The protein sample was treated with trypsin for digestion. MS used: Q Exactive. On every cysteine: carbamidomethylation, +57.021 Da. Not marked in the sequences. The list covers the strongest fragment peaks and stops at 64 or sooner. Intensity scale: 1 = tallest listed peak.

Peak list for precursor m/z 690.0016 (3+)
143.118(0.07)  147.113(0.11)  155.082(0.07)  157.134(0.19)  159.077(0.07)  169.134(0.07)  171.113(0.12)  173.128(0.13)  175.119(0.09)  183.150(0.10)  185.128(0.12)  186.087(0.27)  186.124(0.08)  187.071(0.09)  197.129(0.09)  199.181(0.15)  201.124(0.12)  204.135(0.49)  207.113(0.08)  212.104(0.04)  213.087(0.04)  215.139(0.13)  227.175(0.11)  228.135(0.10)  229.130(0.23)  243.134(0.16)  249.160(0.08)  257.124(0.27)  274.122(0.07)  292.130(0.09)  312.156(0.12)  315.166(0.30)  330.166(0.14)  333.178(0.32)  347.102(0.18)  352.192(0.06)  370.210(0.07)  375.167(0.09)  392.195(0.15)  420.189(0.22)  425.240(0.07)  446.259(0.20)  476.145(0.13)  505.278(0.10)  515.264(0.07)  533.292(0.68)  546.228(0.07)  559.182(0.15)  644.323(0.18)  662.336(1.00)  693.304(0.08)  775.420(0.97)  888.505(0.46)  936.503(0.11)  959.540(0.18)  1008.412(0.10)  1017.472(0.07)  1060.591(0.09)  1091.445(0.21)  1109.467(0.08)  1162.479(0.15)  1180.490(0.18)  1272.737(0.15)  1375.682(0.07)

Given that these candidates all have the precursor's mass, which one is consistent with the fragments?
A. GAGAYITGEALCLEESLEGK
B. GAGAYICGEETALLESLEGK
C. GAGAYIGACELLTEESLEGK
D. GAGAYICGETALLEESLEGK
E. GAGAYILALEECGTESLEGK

GAGAYICGEETALLESLEGK (B). Compare the matched b and y ions: 9 for A, 18 for B, 9 for C, 11 for D and 10 for E.

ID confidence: near certain, 99%
Peak identities: 147.113 y1, 204.135 y2, 333.178 y3, 446.259 y4, 533.292 y5, 662.336 y6, 775.420 y7, 888.505 y8, 959.540 y9, 1060.591 y10, 1375.682 y13, 186.087 b3, 257.124 b4, 420.189 b5, 693.304 b7, 1008.412 b10, 1109.467 b11, 1180.490 b12, 186.124 y2-H2O, 315.166 y3-H2O, 644.323 y6-H2O, 515.264 b6-H2O, 1091.445 b11-H2O, 1162.479 b12-H2O, 229.130 a4, 392.195 a5, 157.134 internal AL-CO, 159.077 internal GE-CO, 173.128 internal SL-CO, 185.128 internal AL, 187.071 internal GE, 199.181 internal LL-CO, 201.124 internal SL, 215.139 internal LE-CO, 227.175 internal LL, 243.134 internal LE, 274.122 internal IC, 292.130 internal GAY, 312.156 internal LES-H2O, 330.166 internal LES, 347.102 internal CGE, 476.145 internal CGEE